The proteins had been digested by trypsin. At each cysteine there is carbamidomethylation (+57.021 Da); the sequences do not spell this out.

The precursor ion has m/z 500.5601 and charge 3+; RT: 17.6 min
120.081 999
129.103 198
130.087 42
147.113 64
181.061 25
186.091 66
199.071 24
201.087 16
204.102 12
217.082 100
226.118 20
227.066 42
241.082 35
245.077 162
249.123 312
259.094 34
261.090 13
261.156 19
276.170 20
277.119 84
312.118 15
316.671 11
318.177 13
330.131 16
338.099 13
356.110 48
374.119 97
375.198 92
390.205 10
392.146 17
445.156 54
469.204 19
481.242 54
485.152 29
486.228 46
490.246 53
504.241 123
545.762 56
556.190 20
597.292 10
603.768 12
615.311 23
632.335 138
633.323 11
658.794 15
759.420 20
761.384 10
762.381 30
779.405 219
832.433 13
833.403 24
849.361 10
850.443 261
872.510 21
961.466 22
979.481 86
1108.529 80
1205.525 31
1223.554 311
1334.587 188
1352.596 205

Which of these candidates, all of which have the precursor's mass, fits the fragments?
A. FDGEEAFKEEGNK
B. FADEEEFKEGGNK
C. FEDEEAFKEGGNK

FEDEEAFKEGGNK, labeled C. Count the b and y ions that match: 4 for A, 10 for B and 17 for C.

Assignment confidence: firm
Annotated peaks:
- F immonium, 120.081
- y1-H2O, 129.103
- y1-NH3, 130.087
- y1, 147.113
- int EA, 201.087
- int ED-CO, 217.082
- int ED-H2O, 227.066
- int EE-H2O, 241.082
- int ED, 245.077
- a2, 249.123
- int EE, 259.094
- y2, 261.156
- int FK, 276.170
- b2, 277.119
- int EEA-H2O, 312.118
- y6^2, 316.671
- y3, 318.177
- int EEA, 330.131
- int EDE-H2O, 356.110
- int EDE, 374.119
- y4, 375.198
- y7^2, 390.205
- b3, 392.146
- int DEEA, 445.156
- y9-H2O^2, 481.242
- y5-H2O, 486.228
- y9^2, 490.246
- y5, 504.241
- y10-H2O^2, 545.762
- y11-NH3^2, 603.768
- y6-NH3, 615.311
- y6, 632.335
- y7-NH3, 762.381
- y7, 779.405
- y8-H2O, 832.433
- y8, 850.443
- y9-H2O, 961.466
- y9, 979.481
- y10, 1108.529
- y11, 1223.554
- y12-H2O, 1334.587
- y12, 1352.596